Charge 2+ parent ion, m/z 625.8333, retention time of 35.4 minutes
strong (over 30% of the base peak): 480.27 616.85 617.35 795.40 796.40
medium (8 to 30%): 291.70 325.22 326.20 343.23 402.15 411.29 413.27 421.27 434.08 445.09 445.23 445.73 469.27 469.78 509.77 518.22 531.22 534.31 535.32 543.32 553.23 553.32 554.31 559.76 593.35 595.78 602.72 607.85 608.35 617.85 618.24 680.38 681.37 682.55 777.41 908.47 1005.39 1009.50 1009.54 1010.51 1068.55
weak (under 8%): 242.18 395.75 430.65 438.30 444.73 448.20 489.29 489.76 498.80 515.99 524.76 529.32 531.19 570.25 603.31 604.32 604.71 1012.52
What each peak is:
- y4, 480.27
- y5 +L, 593.35
- y6 +S, 680.38
- y7 +D, 795.40
- y8 +I, 908.47
- y9 +T, 1009.50
- b2 +QL, 242.18
- b3 +T, 343.23
- y7-H2O, 777.41
- b3-H2O, 325.22
- b3-NH3, 326.20
- b4-H2O, 438.30
- b5-H2O, 553.32
- b10-NH3, 1068.55
- a5 or b10 2+, 543.32
- p-H2O 2+, 616.85
- y6 isotope, 681.37
Top candidate: QLTIDSLKDAF
Assignment confidence: secure, 99%
Runners-up: none
PTMs: none; Monoisotopic mass: 1249.6554 Da; Explained intensity: 39%; Taxon: Homo sapiens; Measured neutral mass: 1249.652 Da; Residues whose order the peaks leave open: Q1-L2, K8-F11

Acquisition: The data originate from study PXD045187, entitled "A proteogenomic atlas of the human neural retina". Derived from Homo sapiens. Conditions of this sample: material: neural retina; clinical group: healthy (no visual impairment). Proteolysis: chymotrypsin. The mass spectrometer used for acquisition was timsTOF Pro 2. Fragments were measured at unit resolution, so match them within 0.5 m/z.